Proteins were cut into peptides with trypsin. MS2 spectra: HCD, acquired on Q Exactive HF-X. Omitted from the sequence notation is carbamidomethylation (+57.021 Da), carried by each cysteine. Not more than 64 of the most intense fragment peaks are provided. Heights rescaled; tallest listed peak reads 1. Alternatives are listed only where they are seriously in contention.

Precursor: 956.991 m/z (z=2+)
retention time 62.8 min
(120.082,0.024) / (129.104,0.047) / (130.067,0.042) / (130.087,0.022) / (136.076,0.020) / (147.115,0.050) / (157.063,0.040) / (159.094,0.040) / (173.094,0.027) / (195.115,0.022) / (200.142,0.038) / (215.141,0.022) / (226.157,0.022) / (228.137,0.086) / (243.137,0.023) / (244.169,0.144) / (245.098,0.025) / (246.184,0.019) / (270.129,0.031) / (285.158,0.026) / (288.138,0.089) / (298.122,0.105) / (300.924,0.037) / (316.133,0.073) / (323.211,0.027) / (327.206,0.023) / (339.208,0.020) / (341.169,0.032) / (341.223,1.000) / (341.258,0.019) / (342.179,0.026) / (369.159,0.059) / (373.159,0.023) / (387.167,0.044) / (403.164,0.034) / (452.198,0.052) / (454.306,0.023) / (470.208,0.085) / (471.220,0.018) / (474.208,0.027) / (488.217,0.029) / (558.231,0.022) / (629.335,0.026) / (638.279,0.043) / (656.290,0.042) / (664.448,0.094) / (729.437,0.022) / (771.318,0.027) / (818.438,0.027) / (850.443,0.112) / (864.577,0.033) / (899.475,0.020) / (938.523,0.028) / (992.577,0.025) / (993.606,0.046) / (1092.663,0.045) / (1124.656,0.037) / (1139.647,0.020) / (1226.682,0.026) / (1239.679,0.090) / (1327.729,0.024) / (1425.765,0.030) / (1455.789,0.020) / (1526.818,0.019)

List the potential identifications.
#1 EWATWDMESLPLIPPK	0.99

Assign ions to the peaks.
y3 341.22, y2 244.17, b2-18 298.12, y6 664.45, y11 1239.68, a2 288.14, b4-18 470.21, b2 316.13, b3-18 369.16, y1 147.12, y1-18 129.10, y9 993.61, b3 387.17, b5-18 656.29, immonium W 159.09, y10 1124.66, int TWD 403.16, y8 864.58, y12 1425.77, b4 488.22, y3-18 323.21, int AT 173.09, b6-18 771.32, y4 454.31, y1-17 130.09, int PP 195.12, y2-18 226.16, y13 1526.82

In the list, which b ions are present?
b2, b3 and b4.

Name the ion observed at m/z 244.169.
The peak at m/z 244.169 is the ion y2, which here means the last 2 residues (PK), charge 1+.